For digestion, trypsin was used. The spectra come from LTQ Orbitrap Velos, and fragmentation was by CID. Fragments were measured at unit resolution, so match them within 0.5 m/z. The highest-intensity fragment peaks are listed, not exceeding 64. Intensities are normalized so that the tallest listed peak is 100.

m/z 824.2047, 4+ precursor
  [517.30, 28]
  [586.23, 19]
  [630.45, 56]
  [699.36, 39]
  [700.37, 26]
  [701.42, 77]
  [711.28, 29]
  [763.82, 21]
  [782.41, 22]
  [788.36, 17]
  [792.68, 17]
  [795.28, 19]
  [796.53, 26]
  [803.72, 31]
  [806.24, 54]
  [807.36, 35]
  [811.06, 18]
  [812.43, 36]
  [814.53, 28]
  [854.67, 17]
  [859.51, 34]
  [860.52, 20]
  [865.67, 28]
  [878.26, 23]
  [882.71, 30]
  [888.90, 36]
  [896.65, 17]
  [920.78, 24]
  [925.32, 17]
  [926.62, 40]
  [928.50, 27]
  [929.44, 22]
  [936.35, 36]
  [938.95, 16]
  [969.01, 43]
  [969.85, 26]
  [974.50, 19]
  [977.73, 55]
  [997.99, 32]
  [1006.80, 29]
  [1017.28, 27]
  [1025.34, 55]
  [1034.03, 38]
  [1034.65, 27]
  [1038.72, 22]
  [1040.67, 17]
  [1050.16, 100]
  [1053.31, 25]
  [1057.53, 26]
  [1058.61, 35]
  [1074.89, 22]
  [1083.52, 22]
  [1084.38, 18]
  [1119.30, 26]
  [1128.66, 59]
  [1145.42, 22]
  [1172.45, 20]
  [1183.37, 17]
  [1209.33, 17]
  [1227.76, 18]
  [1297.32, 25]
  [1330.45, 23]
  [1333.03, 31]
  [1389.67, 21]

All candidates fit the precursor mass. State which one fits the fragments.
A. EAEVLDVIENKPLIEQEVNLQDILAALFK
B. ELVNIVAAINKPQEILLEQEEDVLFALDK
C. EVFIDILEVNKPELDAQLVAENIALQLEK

EVFIDILEVNKPELDAQLVAENIALQLEK (C).

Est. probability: 0.99
Identified fragments:
517.30: y4
630.45: y5
699.36: b12^2+ or b6-H2O
701.42: y6
796.53: y7-H2O
814.53: y7
878.26: b15^2+
928.50: y8
977.73: b17^2+
997.99: y18^2+
1034.03: b18^2+
1040.67: b9-H2O or y9-NH3
1057.53: y9
1058.61: b9
1083.52: b19^2+
1119.30: b20^2+
1128.66: y10
1227.76: y11
1297.32: b23^2+
1333.03: b24^2+